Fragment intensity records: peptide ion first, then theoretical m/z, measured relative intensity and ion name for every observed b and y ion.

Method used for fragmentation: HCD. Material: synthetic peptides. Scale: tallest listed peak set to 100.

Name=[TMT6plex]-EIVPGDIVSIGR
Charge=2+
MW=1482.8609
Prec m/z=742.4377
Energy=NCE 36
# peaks
> mass:175.119; relInt:21; annotation:y1
> mass:232.140; relInt:7; annotation:y2
> mass:345.224; relInt:5; annotation:y3
> mass:359.213; relInt:91; annotation:b1
> mass:432.257; relInt:9; annotation:y4
> mass:457.259; relInt:2; annotation:y9²⁺
> mass:472.297; relInt:100; annotation:b2
> mass:531.325; relInt:6; annotation:y5
> mass:571.365; relInt:93; annotation:b3
> mass:644.409; relInt:70; annotation:y6
> mass:725.440; relInt:2; annotation:b5
> mass:759.436; relInt:3; annotation:y7
> mass:816.457; relInt:4; annotation:y8
> mass:840.466; relInt:40; annotation:b6
> mass:913.510; relInt:67; annotation:y9
> mass:953.551; relInt:12; annotation:b7
> mass:1012.579; relInt:20; annotation:y10
> mass:1052.619; relInt:5; annotation:b8
> mass:1125.663; relInt:20; annotation:y11
> mass:1139.651; relInt:4; annotation:b9
> mass:1309.756; relInt:4; annotation:b11
END

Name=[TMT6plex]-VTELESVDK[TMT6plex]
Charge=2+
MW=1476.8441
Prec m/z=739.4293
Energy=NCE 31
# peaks
> mass:329.239; relInt:48; annotation:b1
> mass:376.276; relInt:100; annotation:y1
> mass:430.286; relInt:15; annotation:b2
> mass:491.303; relInt:23; annotation:y2
> mass:559.329; relInt:28; annotation:b3
> mass:590.371; relInt:11; annotation:y3
> mass:672.413; relInt:26; annotation:b4
> mass:677.403; relInt:35; annotation:y4
> mass:801.456; relInt:30; annotation:b5
> mass:806.446; relInt:21; annotation:y5
> mass:888.488; relInt:10; annotation:b6
> mass:919.530; relInt:25; annotation:y6
> mass:987.556; relInt:9; annotation:b7
> mass:1048.572; relInt:10; annotation:y7
> mass:1102.583; relInt:60; annotation:b8
> mass:1149.620; relInt:54; annotation:y8
END

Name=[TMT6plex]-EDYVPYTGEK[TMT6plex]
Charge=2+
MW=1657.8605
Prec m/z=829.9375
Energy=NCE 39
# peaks
> mass:359.213; relInt:13; annotation:b1
> mass:376.276; relInt:25; annotation:y1
> mass:474.240; relInt:100; annotation:b2
> mass:562.340; relInt:17; annotation:y3
> mass:637.303; relInt:74; annotation:b3
> mass:663.387; relInt:20; annotation:y4
> mass:736.371; relInt:40; annotation:b4
> mass:826.451; relInt:8; annotation:y5
> mass:833.424; relInt:2; annotation:b5
> mass:923.504; relInt:71; annotation:y6
> mass:996.488; relInt:3; annotation:b6
> mass:1022.572; relInt:5; annotation:y7
> mass:1097.535; relInt:2; annotation:b7
> mass:1185.635; relInt:3; annotation:y8
> mass:1283.599; relInt:2; annotation:b9
END

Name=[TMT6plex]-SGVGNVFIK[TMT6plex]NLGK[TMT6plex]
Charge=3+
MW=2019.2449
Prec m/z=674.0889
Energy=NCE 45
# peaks
> mass:317.202; relInt:28; annotation:b1
> mass:374.224; relInt:41; annotation:b2
> mass:376.276; relInt:53; annotation:y1
> mass:433.297; relInt:59; annotation:y2
> mass:473.292; relInt:28; annotation:b3
> mass:509.345; relInt:3; annotation:y5²⁺
> mass:530.314; relInt:22; annotation:b4
> mass:546.381; relInt:69; annotation:y3
> mass:639.421; relInt:3; annotation:y7²⁺
> mass:644.357; relInt:100; annotation:b5
> mass:660.424; relInt:38; annotation:y4
> mass:680.921; relInt:9; annotation:b9²⁺
> mass:737.943; relInt:9; annotation:b10²⁺
> mass:743.425; relInt:59; annotation:b6
> mass:774.487; relInt:3; annotation:y10²⁺
> mass:890.493; relInt:50; annotation:b7
> mass:1003.577; relInt:22; annotation:b8
> mass:1017.682; relInt:16; annotation:y5
> mass:1130.766; relInt:9; annotation:y6
> mass:1277.835; relInt:6; annotation:y7
END

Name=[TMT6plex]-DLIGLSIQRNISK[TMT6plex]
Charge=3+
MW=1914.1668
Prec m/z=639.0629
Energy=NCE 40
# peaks
> mass:345.197; relInt:100; annotation:b1
> mass:376.276; relInt:35; annotation:y1
> mass:423.772; relInt:6; annotation:y5²⁺
> mass:458.281; relInt:67; annotation:b2
> mass:463.308; relInt:79; annotation:y2
> mass:487.801; relInt:6; annotation:y6²⁺
> mass:571.365; relInt:49; annotation:b3
> mass:576.392; relInt:31; annotation:y3
> mass:587.859; relInt:6; annotation:y8²⁺
> mass:613.377; relInt:13; annotation:b9²⁺
> mass:628.387; relInt:68; annotation:b4
> mass:644.401; relInt:5; annotation:y9²⁺
> mass:670.398; relInt:11; annotation:b10²⁺
> mass:672.912; relInt:35; annotation:y10²⁺
> mass:690.435; relInt:51; annotation:y4
> mass:726.940; relInt:6; annotation:b11²⁺
> mass:729.454; relInt:27; annotation:y11²⁺
> mass:741.471; relInt:49; annotation:b5
> mass:770.456; relInt:8; annotation:b12²⁺
> mass:785.996; relInt:59; annotation:y12²⁺
> mass:828.503; relInt:68; annotation:b6
> mass:846.536; relInt:4; annotation:y5
> mass:941.587; relInt:17; annotation:b7
> mass:974.594; relInt:3; annotation:y6
> mass:1069.646; relInt:9; annotation:b8
> mass:1087.678; relInt:6; annotation:y7
> mass:1174.711; relInt:8; annotation:y8
> mass:1287.795; relInt:3; annotation:y9
> mass:1339.790; relInt:2; annotation:b10
> mass:1344.816; relInt:12; annotation:y10
> mass:1457.900; relInt:2; annotation:y11
END

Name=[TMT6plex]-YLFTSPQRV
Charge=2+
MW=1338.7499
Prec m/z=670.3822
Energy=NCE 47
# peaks
> mass:118.086; relInt:2; annotation:y1
> mass:274.187; relInt:10; annotation:y2
> mass:344.193; relInt:8; annotation:y6²⁺
> mass:393.234; relInt:100; annotation:b1
> mass:402.246; relInt:2; annotation:y3
> mass:499.299; relInt:11; annotation:y4
> mass:506.318; relInt:65; annotation:b2
> mass:586.331; relInt:5; annotation:y5
> mass:653.386; relInt:29; annotation:b3
> mass:687.378; relInt:4; annotation:y6
> mass:754.434; relInt:15; annotation:b4
> mass:834.447; relInt:4; annotation:y7
> mass:841.466; relInt:7; annotation:b5
> mass:947.531; relInt:3; annotation:y8
END

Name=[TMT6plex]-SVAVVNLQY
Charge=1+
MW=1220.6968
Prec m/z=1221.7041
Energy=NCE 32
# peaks
> mass:310.140; relInt:1; annotation:y2
> mass:317.202; relInt:11; annotation:b1
> mass:416.271; relInt:22; annotation:b2
> mass:487.308; relInt:77; annotation:b3
> mass:586.376; relInt:100; annotation:b4
> mass:685.445; relInt:57; annotation:b5
> mass:799.488; relInt:57; annotation:b6
> mass:912.572; relInt:25; annotation:b7
> mass:1040.630; relInt:11; annotation:b8
END

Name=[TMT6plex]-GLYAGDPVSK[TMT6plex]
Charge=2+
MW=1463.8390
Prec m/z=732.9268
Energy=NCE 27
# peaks
> mass:287.192; relInt:5; annotation:b1
> mass:376.276; relInt:8; annotation:y1
> mass:400.276; relInt:15; annotation:b2
> mass:463.308; relInt:10; annotation:y2
> mass:563.339; relInt:11; annotation:b3
> mass:634.376; relInt:9; annotation:b4
> mass:659.429; relInt:100; annotation:y4
> mass:691.398; relInt:3; annotation:b5
> mass:774.456; relInt:2; annotation:y5
> mass:806.425; relInt:66; annotation:b6
> mass:831.477; relInt:6; annotation:y6
> mass:902.514; relInt:5; annotation:y7
> mass:1002.546; relInt:2; annotation:b8
> mass:1065.578; relInt:4; annotation:y8
END